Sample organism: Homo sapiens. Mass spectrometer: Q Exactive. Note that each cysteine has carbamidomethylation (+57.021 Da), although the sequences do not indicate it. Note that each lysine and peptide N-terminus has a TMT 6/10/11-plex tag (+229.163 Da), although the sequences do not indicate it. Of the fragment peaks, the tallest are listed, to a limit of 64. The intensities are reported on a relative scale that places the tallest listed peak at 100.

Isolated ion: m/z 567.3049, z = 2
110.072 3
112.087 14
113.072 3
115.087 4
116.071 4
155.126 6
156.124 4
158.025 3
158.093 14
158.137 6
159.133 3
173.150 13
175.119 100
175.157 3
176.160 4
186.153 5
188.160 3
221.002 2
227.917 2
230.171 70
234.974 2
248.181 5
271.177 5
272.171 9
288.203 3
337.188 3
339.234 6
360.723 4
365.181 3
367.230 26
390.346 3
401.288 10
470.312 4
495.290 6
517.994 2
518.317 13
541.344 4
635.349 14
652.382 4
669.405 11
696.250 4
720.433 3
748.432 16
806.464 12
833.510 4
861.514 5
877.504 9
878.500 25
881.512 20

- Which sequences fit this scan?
  HQAS(ph)LIR
Assignment confidence: firm

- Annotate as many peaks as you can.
  Imm-H = 110.072; Imm-R-NH3 = 112.087; y1-NH3 = 158.093; y1 = 175.119; cleaved tag = 230.171; y2-NH3 = 271.177; y2 = 288.203; a1 = 339.234; b1 = 367.230; y3 = 401.288; y4-H3PO4 = 470.312; b2 = 495.290; precursor-H3PO4++ = 518.317; y5-H3PO4 = 541.344; b4-H3PO4 = 635.349; y6-H3PO4 = 669.405; b5-H3PO4 = 748.432; b6-H3PO4 = 861.514